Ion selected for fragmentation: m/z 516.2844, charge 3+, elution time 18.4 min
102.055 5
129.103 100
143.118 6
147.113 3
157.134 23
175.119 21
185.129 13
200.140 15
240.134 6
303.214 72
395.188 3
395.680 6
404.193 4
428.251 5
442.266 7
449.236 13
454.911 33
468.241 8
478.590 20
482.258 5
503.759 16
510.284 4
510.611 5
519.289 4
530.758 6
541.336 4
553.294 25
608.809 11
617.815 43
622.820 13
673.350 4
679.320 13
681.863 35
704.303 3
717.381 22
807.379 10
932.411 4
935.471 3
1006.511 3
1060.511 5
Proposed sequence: LAKEVAKQC[Carbamidomethyl]TDKR (firm)
Mods: carbamidomethylation on C9; Molecular formula: C64H115N21O21S; Theoretical neutral mass: 1545.8297 Da; Precursor mass error: +1.1 ppm; Intensity explained: 75%; Bond coverage: 11 of 12; Protein's organism: Homo sapiens; Residues the ladder does not order: T10-D11
Explained peaks: 102.055 immonium E; 157.134 a2; 175.119 y1; 185.129 b2; 200.140 int AK; 303.214 y2; 395.188 y6-H2O++; 395.680 y6-NH3++; 404.193 y6++; 428.251 int AKEV; 442.266 b4; 454.911 y11+++; 468.241 y7++; 478.590 y12+++; 503.759 y8++; 510.284 precursor-H2O+++; 510.611 precursor-NH3+++; 519.289 y4; 541.336 b5; 553.294 y9++; 608.809 y10-H2O++; 617.815 y10++; 622.820 b11++; 673.350 y11-NH3++; 679.320 y5; 681.863 y11++; 717.381 y12++; 807.379 y6; 935.471 y7; 1006.511 y8

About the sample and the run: In terms of species, the sample is from Homo sapiens. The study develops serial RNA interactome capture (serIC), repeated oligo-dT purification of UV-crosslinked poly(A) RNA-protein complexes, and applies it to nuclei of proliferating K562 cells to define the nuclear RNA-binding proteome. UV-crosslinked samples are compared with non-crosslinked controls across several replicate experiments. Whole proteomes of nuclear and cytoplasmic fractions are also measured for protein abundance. Experimental condition: strain: K562; material: cytoplasmic fraction; extract: total protein; method: nanoLC-MS/MS Q Exactive Plus, data-dependent. The proteins were cleaved with trypsin. How were the ions fragmented? By HCD.